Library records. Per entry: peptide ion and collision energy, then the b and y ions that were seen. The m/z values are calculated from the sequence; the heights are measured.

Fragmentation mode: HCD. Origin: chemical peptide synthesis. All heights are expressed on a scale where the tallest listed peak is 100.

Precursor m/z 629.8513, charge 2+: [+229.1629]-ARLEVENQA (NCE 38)
218.114 17 y2
301.207 7 b1
332.156 6 y3
350.221 77 b4++
399.755 14 b5++
457.308 15 b2
464.277 100 b6++
521.298 97 b7++
570.393 4 b3
585.327 74 b8++
699.435 30 b4
798.503 11 b5
927.546 36 b6
1041.589 39 b7

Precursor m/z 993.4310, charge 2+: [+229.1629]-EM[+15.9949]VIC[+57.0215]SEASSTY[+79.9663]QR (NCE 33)
175.119 70 y1
303.178 21 y2
359.213 100 b1
506.248 47 b2
546.207 18 y3
605.317 58 b3
647.255 24 y4
718.401 61 b4
734.287 32 y5
821.319 56 y6
878.431 25 b5
892.356 93 y7
965.463 11 b6
1021.399 13 y8
1094.506 33 b7
1108.431 51 y9
1165.543 27 b8
1252.575 15 b9
1268.461 56 y10
1381.545 70 y11
1480.614 27 y12
1627.649 14 y13

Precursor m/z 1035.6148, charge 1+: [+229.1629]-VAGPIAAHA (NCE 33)
227.114 30 y2
298.151 13 y3
329.239 30 b1
369.188 10 y4
400.276 36 b2
457.297 40 b3
554.350 7 b4
579.325 11 y6
636.346 22 y7
667.434 63 b5
707.383 34 y8
738.471 98 b6
809.508 100 b7
946.567 35 b8

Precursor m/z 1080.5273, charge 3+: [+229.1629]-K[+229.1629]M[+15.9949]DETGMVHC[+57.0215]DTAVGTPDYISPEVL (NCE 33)
132.102 6 y1
231.170 25 y2
360.213 6 y3
425.249 6 b3++
457.266 100 y4
544.298 37 y5
587.428 9 b1
634.325 11 b7++
683.859 14 b8++
752.389 23 b9++
832.404 10 b10++
849.490 15 b3
889.917 46 b11++
940.441 29 b12++
975.960 77 b13++
1025.494 80 b14++
1032.525 6 y9
1054.005 34 b15++
1104.529 46 b16++
1210.568 42 b18++
1267.643 8 b7
1292.100 24 b19++
1348.642 17 b20++
1366.711 14 b8
1392.158 5 b21++
1503.770 3 b9

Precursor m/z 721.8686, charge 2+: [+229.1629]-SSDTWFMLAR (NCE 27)
175.119 60 y1
246.156 5 y2
317.202 18 b1
359.240 5 y3
404.234 5 b2
519.261 100 b3
620.309 12 b4
637.349 6 y5
806.388 20 b5
823.428 7 y6
924.476 62 y7
953.457 17 b6
1084.497 23 b7
1126.535 11 y9
1197.581 13 b8
1268.618 15 b9